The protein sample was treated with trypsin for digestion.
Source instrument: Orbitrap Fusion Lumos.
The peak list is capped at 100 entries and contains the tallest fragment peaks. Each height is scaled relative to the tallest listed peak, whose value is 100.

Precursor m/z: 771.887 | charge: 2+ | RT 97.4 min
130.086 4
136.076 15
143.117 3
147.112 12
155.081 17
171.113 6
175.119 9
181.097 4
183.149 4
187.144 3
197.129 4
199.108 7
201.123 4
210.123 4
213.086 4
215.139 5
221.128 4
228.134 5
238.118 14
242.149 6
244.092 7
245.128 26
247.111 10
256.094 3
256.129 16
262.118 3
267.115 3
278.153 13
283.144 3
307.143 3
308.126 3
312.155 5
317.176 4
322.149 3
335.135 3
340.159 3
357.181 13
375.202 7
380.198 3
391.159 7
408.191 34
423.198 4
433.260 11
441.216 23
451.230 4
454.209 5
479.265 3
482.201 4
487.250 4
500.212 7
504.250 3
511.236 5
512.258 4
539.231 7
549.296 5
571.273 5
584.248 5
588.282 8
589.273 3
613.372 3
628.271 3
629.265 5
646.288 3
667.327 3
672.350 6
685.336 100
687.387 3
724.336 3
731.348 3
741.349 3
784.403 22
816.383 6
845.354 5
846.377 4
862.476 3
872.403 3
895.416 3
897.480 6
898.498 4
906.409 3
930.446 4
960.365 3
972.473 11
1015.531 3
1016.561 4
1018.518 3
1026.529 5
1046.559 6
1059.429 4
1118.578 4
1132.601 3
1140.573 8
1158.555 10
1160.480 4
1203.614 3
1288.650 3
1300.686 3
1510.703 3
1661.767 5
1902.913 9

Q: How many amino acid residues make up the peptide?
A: Number of residues: 13.

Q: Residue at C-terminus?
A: Lysine [K].

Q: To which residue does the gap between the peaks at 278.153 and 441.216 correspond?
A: For a gap of 163.063, the match is tyrosine (Y), with residue mass 163.063.

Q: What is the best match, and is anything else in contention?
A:
1. GPTFNEIVPFYMK, probability 99%

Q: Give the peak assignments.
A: 130.09 is y1-NH3; 136.08 is Y immonium; 147.11 is y1; 155.08 is b2; 171.11 is internal-PT-CO; 181.10 is internal-PT-H2O; 197.13 is internal-VP; 199.11 is internal-PT; 228.13 is a3; 238.12 is b3-H2O; 244.09 is internal-NE; 245.13 is internal-PF; 256.13 is b3; 262.12 is internal-FN; 278.15 is y2; 391.16 is internal-FNE; 408.19 is internal-PFY; 441.22 is y3; 500.21 is b5-NH3; 539.23 is internal-PFYM; 588.28 is y4; 628.27 is b6-H2O; 646.29 is b6; 685.34 is y5; 741.35 is b7-H2O; 784.40 is y6; 897.48 is y7; 1026.53 is y8; 1140.57 is y9

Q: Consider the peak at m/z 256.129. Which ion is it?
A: The ion b3 accounts for m/z 256.129: the first 3 residues (GPT), charge 1+.

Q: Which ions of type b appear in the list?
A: b2, b3 and b6.

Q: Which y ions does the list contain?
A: y1, y2, y3, y4, y5, y6, y7, y8 and y9.